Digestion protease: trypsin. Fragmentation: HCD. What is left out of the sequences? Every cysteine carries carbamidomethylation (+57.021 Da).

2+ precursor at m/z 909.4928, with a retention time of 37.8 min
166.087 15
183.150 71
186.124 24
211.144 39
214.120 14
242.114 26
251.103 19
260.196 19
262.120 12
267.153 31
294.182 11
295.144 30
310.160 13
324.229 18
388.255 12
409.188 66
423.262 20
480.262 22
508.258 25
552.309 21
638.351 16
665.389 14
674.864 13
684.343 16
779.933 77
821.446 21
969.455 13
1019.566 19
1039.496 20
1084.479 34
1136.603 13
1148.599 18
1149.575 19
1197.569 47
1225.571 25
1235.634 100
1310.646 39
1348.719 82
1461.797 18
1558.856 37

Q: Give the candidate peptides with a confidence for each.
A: GTTPILSEK[+226.0776]IEYIK (very likely)

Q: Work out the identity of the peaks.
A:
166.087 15 ?
183.150 71 int(PI-CO)
186.124 24 ?
211.144 39 int(PI)
214.120 14 ?
242.114 26 b3-H2O+
251.103 19 ?
260.196 19 y2+
262.120 12 ?
267.153 31 ?
294.182 11 ?
295.144 30 ?
310.160 13 ?
324.229 18 int(PIL)
388.255 12 ?
409.188 66 ?
423.262 20 y3+
480.262 22 ?
508.258 25 ?
552.309 21 y4+
638.351 16 ?
665.389 14 y5+
674.864 13 y9++
684.343 16 int(LSEK[+226.0776])
779.933 77 y11++
821.446 21 y12-H2O++
969.455 13 ?
1019.566 19 y6+
1039.496 20 ?
1084.479 34 ?
1136.603 13 ?
1148.599 18 y7+
1149.575 19 ?
1197.569 47 ?
1225.571 25 ?
1235.634 100 y8+
1310.646 39 ?
1348.719 82 y9+
1461.797 18 y10+
1558.856 37 y11+